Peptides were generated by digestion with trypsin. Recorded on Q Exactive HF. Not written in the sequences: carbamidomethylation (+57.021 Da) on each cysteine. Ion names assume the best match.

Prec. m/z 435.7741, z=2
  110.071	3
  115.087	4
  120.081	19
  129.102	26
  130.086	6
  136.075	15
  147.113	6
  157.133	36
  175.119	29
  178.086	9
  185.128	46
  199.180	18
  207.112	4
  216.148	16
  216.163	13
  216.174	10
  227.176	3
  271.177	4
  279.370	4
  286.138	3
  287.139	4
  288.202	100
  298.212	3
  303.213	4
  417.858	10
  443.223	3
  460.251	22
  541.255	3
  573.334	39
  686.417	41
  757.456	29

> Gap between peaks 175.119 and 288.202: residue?
The spacing comes out at 113.083. That corresponds to leucine or isoleucine (L/I), residue mass 113.084.

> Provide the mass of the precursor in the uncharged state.
869.534 Da = 2 × (m/z − 1.00728).

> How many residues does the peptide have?
Length: 8 residues.

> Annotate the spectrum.
y1+ 175.119
y2+ 288.202
y4+ 460.251
y5+ 573.334
y6+ 686.417
y7+ 757.456
b2+ 185.128
b3+ 298.212
y2-NH3+ 271.177
y4-NH3+ 443.223
a2+ 157.133
internal II-CO 199.180
internal II 227.176
internal IGD 286.138

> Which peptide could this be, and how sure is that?
IAIIGDIR
Match probability: 0.99

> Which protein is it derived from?
Aspartate carbamoyltransferase (pyrB, B9L8G4, Nautilia profundicola), residues 151 to 158.

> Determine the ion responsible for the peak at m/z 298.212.
m/z 298.212 represents b3+, namely the first 3 residues (IAI), charge 1+.